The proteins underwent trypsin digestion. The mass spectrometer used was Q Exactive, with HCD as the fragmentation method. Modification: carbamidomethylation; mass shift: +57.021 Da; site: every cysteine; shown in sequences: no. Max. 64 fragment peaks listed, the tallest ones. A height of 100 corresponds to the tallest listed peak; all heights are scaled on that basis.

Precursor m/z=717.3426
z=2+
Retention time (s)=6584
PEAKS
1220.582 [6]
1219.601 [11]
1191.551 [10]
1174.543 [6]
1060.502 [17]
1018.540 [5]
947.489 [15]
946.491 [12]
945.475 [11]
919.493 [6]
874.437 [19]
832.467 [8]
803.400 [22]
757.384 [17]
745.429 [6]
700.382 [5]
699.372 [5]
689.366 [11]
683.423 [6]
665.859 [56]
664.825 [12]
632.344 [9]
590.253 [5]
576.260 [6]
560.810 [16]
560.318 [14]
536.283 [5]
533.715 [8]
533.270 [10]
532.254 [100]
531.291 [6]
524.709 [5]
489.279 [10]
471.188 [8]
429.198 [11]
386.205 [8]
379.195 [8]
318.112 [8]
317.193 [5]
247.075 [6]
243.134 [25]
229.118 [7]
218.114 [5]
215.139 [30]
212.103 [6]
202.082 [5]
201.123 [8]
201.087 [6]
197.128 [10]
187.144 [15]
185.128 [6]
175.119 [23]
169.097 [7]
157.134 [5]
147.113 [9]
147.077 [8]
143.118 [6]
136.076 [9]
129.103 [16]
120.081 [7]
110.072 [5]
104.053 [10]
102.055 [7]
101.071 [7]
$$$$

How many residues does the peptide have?
The peptide has 14 residues.

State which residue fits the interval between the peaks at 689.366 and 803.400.
The interval measures 114.034 and matches asparagine (N), residue mass 114.043.

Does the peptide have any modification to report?
No, nothing to report.

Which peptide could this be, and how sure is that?
ELMDAANEAGSAVR
Certainty: high

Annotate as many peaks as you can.
a1+ = 102.055 | imm. M = 104.053 | y1+ = 175.119 | a2+ = 215.139 | b2+ = 243.134 | internal-MDA = 318.112 | b4-H2O+ = 471.188 | y5+ = 489.279 | y6+ = 560.318 | y7+ = 689.366 | y8+ = 803.400 | y9+ = 874.437 | y10+ = 945.475 | y11+ = 1060.502 | y12+ = 1191.551

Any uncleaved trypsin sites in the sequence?
Missed sites: 0.